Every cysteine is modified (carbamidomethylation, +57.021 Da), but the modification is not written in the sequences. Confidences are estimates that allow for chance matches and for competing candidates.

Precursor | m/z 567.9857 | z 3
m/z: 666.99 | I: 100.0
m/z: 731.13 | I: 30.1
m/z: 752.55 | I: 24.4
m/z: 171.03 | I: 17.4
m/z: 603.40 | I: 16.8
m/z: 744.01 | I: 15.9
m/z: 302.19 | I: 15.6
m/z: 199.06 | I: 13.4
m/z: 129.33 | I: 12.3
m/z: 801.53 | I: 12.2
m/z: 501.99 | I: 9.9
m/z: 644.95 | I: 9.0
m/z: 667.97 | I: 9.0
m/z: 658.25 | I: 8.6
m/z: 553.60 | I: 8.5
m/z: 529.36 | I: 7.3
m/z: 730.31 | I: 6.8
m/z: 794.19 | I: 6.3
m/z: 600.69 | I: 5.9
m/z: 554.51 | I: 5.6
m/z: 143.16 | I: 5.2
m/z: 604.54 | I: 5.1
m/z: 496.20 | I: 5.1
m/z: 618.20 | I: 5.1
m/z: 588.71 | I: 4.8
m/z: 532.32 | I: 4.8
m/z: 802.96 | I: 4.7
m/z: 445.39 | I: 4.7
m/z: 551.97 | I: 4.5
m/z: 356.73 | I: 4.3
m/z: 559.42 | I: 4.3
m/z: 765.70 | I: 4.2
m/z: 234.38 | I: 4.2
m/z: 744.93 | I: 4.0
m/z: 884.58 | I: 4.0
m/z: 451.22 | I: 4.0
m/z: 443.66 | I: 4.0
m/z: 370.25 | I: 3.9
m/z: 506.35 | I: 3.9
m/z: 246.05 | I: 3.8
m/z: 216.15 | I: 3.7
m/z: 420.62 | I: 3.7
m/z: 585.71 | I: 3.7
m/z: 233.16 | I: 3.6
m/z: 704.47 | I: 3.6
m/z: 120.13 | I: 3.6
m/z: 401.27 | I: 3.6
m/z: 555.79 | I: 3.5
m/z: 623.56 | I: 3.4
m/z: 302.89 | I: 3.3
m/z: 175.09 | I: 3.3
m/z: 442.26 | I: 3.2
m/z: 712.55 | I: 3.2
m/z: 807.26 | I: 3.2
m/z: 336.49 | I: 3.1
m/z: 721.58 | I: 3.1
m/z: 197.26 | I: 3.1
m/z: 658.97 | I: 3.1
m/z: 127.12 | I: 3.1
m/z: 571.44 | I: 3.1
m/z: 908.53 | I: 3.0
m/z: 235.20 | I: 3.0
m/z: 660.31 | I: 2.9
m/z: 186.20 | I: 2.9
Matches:
1) VVK(carb)PYRDPTPIFAR	45%
2) (carb)-VVKPYRDPTPIFAR	45%
From protein: Ribonuclease E (rne, A0AAX3WBP7)
Peak annotations, assuming the first:
666.99 y11++
752.55 y12++
171.03 a2+
603.40 y5+
302.19 y5++
199.06 b2+
801.53 y7+
501.99 y12+++
658.25 y11-H2O++ or y11-NH3++
604.54 y5+ isotope
370.25 b3+
506.35 y4+
246.05 y2+
704.47 y6+
120.13 F immonium
401.27 y7++
175.09 y1+

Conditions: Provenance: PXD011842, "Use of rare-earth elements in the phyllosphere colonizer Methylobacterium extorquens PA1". Sample: Methylorubrum extorquens PA1. Recorded for this sample: strain: PA1; material: bacterial cells. The protease used was trypsin. Instrument: Orbitrap Fusion (fragmentation by HCD). Fragment tolerance: 0.5 m/z.